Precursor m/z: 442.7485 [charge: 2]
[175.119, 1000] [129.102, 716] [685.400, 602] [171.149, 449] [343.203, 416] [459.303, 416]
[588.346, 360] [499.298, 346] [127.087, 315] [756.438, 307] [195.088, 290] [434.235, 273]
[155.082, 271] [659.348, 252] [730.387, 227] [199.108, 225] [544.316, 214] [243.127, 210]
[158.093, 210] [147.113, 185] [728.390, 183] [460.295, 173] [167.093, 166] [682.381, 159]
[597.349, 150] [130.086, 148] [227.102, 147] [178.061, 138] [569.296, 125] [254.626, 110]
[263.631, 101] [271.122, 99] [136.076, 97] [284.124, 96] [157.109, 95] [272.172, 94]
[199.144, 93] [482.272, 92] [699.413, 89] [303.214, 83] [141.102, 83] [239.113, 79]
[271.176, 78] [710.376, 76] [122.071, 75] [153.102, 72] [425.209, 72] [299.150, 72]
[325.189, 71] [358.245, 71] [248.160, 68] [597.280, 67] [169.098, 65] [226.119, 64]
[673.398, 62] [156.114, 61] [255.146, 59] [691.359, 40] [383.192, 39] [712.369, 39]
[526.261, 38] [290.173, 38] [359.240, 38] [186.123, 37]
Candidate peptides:
1. RMHTALR, 99%
Mods: none
Chemical formula: C36H65N15O9S
Precursor mass error: +1.6 ppm
Explained intensity: 26%
Bonds covered: 6 of 6
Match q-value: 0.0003
Protein: methylaspartate ammonia-lyase (TDE_2235, Q73KI3)
Residues: 125-131
Observed mass: 883.482 Da
Order not fixed by the main ion series: none
Fragment ions: y1-H2O = 157.11; y1-NH3 = 158.09; y1 = 175.12; b4-H2O++ = 254.63; b4++ = 263.63; b2-NH3 = 271.12; y2-NH3 = 271.18; y5-H2O++ = 290.17; b5++ = 299.15; y3 = 359.24; b3 = 425.21; parent-NH3++ = 434.24; y4 = 460.30; b4 = 526.26; y5 = 597.35; a6 = 682.38; b6 = 710.38; y6 = 728.39

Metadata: This sample is of Treponema denticola ATCC 35405 origin. Conditions of this sample: strain: ATCC 35405. The proteins were cleaved with trypsin. Mass spectrometer Q Exactive, fragmentation HCD.